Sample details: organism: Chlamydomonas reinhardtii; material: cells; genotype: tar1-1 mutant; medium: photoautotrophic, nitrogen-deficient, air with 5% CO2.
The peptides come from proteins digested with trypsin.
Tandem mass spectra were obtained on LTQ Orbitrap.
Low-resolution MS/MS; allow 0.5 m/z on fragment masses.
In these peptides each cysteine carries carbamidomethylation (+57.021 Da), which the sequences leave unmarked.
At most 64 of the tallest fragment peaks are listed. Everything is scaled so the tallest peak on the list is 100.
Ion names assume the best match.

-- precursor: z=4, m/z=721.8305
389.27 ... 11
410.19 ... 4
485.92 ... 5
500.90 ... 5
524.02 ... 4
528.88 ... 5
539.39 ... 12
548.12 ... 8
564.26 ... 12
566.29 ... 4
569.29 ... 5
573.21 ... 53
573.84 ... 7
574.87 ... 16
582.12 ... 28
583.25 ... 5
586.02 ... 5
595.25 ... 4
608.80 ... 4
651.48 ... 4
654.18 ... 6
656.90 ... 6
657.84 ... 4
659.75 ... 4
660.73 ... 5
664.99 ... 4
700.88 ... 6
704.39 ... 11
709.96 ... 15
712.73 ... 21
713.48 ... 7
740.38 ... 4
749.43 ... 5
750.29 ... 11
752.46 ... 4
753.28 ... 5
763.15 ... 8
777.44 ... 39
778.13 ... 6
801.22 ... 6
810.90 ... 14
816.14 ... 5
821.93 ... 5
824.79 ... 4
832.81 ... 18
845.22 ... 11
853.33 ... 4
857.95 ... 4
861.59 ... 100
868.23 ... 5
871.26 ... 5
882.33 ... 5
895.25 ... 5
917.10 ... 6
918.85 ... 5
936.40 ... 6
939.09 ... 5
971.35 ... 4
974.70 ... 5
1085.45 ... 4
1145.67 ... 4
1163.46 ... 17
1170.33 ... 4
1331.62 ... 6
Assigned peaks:
389.27: y3 +NQK
752.46: y6 +EAY
539.39: y9^2 +PDL
777.44: y14^2
861.59: y16^2 +PA
566.29: b5
1163.46: b11
1331.62: b13 +PA
845.22: b8-H2O
582.12: b12-H3PO4^2 or b11^2
750.29: b15^2 or b16-H3PO4^2
Sequence: EGT[+79.9663]PTPEAQTAPAPAPPNPDLEAYNQK
Conf.: 0.40
Alternative assignments: EGTPT[+79.9663]PEAQTAPAPAPPNPDLEAYNQK 0.20
Too few site-determining ions to place the modification firmly.
Observed mass: 2883.293 Da